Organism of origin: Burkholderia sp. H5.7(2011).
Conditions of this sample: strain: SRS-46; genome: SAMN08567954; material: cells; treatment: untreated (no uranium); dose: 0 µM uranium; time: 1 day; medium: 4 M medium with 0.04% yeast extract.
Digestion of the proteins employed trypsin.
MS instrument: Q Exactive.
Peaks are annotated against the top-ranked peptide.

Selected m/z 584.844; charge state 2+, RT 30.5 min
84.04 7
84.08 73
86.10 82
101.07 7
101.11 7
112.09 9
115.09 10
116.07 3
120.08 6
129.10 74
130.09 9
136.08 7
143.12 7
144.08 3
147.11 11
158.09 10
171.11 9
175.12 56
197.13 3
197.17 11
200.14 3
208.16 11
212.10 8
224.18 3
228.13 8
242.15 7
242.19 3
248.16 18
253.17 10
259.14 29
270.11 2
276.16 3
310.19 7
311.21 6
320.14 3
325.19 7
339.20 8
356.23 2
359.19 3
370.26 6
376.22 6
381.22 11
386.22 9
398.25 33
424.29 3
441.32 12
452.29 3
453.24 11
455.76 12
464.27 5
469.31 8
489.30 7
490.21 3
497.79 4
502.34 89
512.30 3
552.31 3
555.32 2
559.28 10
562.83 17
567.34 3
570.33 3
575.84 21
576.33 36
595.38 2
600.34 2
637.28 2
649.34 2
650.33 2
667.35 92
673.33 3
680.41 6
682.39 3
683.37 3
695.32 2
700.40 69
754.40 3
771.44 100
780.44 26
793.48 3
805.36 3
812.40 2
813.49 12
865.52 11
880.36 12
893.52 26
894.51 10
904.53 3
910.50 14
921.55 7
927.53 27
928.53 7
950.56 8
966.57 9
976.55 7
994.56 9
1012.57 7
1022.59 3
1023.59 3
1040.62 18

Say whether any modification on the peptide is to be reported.
The answer is no.

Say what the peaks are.
m/z 175.12: y1
m/z 276.16: y2
m/z 502.34: y4
m/z 771.44: y7
m/z 386.22: y7^2+
m/z 927.53: y8
m/z 464.27: y8^2+
m/z 1040.62: y9
m/z 242.15: b3
m/z 398.25: b4
m/z 667.35: b7
m/z 780.44: b8
m/z 893.52: b9
m/z 994.56: b10
m/z 497.79: b10^2+
m/z 158.09: y1-17
m/z 259.14: y2-17
m/z 600.34: y5-17
m/z 754.40: y7-17
m/z 910.50: y8-17
m/z 455.76: y8-17^2+
m/z 1023.59: y9-17
m/z 512.30: y9-17^2+
m/z 381.22: b4-17
m/z 649.34: b7-18
m/z 650.33: b7-17
m/z 976.55: b10-18
m/z 101.07: a2
m/z 370.26: a4
m/z 865.52: a9
m/z 575.84: parent-18^2+
m/z 576.33: parent-17^2+
m/z 143.12: internal-GI-28
m/z 171.11: internal-GI
m/z 270.11: internal-PGD
m/z 86.10: imm L/I
m/z 112.09: imm R-17

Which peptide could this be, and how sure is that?
1) AGIRPGDLITR | firm

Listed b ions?
b3, b4, b7, b8, b9 and b10.